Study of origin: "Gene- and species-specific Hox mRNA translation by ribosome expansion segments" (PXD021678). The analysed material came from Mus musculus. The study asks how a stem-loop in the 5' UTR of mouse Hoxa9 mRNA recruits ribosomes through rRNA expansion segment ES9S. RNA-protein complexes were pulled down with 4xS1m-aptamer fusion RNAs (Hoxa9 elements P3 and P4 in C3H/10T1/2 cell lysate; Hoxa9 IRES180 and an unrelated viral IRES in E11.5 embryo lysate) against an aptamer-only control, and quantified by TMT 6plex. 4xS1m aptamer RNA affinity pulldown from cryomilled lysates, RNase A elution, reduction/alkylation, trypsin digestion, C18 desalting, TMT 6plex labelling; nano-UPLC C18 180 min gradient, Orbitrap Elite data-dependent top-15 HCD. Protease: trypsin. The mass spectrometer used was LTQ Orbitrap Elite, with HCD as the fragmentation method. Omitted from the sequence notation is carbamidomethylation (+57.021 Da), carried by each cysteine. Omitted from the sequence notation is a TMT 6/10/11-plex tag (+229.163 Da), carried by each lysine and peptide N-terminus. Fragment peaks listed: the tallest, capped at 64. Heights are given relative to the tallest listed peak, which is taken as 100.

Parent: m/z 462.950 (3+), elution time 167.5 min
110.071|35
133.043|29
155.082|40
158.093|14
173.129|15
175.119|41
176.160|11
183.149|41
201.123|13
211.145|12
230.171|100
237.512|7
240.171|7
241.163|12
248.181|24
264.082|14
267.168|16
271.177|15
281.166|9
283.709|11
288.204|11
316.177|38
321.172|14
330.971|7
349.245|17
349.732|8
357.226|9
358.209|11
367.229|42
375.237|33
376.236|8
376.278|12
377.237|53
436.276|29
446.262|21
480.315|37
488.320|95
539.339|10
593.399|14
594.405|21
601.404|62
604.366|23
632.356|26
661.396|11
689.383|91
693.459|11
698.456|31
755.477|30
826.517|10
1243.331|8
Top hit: FSPAGPILSIR
Certainty: secure
Modifications: only the fixed ones
Formula: C62[13C]4H108N15[15N]O16
Residues whose order the peaks leave open: S2-P3
Annotated peaks:
110.071|35 ?
133.043|29 ?
155.082|40 int(GP)
158.093|14 y1-NH3
173.129|15 int(LS-CO)
175.119|41 y1
176.160|11 ?
183.149|41 int(PI-CO)
201.123|13 int(LS)
211.145|12 int(PI)
230.171|100 tag ion
237.512|7 ?
240.171|7 ?
241.163|12 ?
248.181|24 ?
264.082|14 ?
267.168|16 ?
271.177|15 y2-NH3
281.166|9 ?
283.709|11 ?
288.204|11 y2
316.177|38 ?
321.172|14 ?
330.971|7 ?
349.245|17 a1
349.732|8 y6(2+)
357.226|9 y3-H2O
358.209|11 y3-NH3
367.229|42 ?
375.237|33 y3
376.236|8 ?
376.278|12 ?
377.237|53 b1
436.276|29 a2
446.262|21 b2-H2O
480.315|37 ?
488.320|95 y4
539.339|10 ?
593.399|14 ?
594.405|21 ?
601.404|62 y5
604.366|23 a4
632.356|26 b4
661.396|11 ?
689.383|91 b5
693.459|11 ?
698.456|31 y6
755.477|30 y7
826.517|10 y8
1243.331|8 ?